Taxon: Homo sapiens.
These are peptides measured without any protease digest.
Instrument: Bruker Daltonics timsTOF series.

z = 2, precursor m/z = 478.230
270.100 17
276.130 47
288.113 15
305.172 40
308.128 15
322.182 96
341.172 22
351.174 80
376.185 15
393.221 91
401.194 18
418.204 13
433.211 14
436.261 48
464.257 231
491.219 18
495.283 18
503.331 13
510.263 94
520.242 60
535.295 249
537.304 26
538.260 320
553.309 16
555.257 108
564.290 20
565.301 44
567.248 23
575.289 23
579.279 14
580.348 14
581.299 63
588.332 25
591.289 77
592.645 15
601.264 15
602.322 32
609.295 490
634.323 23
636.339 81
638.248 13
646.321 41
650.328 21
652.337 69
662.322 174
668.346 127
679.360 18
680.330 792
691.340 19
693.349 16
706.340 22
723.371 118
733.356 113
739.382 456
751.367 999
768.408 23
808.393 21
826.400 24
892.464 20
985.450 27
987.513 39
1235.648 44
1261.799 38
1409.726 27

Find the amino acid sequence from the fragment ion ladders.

The precursor at m/z 478.230 with charge 2+ has a neutral mass of 954.445 Da.

y ladder, read from the C-terminal end, beginning with water plus a proton (19.018):
y2 276.130: +257.112 = a mass that would fit A + W, or E + Q
y4 418.204: +142.074 = possibly A + A
y5 555.257: +137.053 = H
y6 668.346: +113.089 = L/I
y7 739.382: +71.036 = A
From the final y ion to the full peptide (MH+): 216.07 = a mass that would fit D + T, or E + S

b ions, from the N-terminus, starting at a proton (1.007):
b? 288.113: +287.106 = an unassigned stretch
b? 401.194: +113.081 = L/I
b? 538.260: +137.066 = H
b? 609.295: +71.035 = A
b? 680.330: +71.035 = A
b? 751.367: +71.037 = A
From the last b ion to the whole peptide (MH+ - H2O): 186.08 = W

These singly charged ions give only part of the sequence: {216.07}ALHAAAW. Each L may be isoleucine.

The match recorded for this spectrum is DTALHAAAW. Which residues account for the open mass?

The gap of 216.07 is DT, calculated 216.075.
Its calculated mass is 954.456 Da, and the precursor gives 954.445.

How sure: very high, 99%
Labelled peaks: 270.100 b3-H2O; 276.130 y2; 288.113 b3; 322.182 internal ALH; 351.174 internal HAAA; 376.185 b8^2; 393.221 internal ALHA; 401.194 b4; 418.204 y4; 510.263 a5; 520.242 b5-H2O; 538.260 b5; 555.257 y5; 581.299 a6; 591.289 b6-H2O; 609.295 b6; 652.337 a7; 662.322 b7-H2O; 668.346 y6; 680.330 b7; 723.371 a8; 733.356 b8-H2O; 739.382 y7; 751.367 b8